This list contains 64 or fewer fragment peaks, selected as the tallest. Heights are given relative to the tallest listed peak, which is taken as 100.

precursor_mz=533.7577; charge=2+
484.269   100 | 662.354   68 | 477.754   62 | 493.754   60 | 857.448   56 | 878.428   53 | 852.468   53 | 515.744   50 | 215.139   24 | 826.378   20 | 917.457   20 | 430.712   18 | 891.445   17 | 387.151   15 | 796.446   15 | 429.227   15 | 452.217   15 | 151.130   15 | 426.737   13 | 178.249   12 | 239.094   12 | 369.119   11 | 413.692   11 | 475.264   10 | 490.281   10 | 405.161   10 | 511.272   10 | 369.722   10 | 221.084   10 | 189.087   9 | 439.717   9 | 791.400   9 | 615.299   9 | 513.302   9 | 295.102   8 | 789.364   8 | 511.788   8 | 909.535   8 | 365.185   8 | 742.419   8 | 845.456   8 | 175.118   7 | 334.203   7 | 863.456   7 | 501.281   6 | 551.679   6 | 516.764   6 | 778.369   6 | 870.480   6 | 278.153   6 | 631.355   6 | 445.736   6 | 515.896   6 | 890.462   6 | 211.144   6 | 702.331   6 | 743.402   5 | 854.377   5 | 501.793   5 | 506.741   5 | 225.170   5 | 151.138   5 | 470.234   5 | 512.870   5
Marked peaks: 278.153 = y2, 365.185 = y3, 452.217 = y4, 662.354 = y6, 791.400 = y7, 878.428 = y8, 439.717 = y8(2+), 189.087 = b2, 405.161 = b4, 615.299 = b6, 702.331 = b7, 789.364 = b8, 917.457 = b9, 430.712 = y8-H2O(2+), 387.151 = b4-H2O, 513.302 = int. PLSSK
Shortlist:
#1 STSEPLSSKM	99%
Molecular formula: C43H75N11O18S | Calculated mass: 1065.5012 Da | Precursor error: -0.4 ppm | Share of listed intensity explained: 26% | Cleavages seen: 7 of 9 | Source protein: Leukosialin (SPN, P16150) | Species: Homo sapiens | Order not fixed by the main ion series: S1-T2, P5-L6

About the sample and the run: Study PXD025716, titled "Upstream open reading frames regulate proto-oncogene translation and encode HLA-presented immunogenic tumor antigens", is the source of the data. The specimen is from Homo sapiens. Experimental condition: material: CD34-enriched hematopoietic progenitor cells from mobilized blood; clinical group: benign (no hematological malignancy); extract: HLA class I peptides (W6/32 immunoaffinity); method: nano-LC-MS/MS, Orbitrap Fusion Lumos, CID, positive. Digestion enzyme: none used. Fragment ions were generated by CID.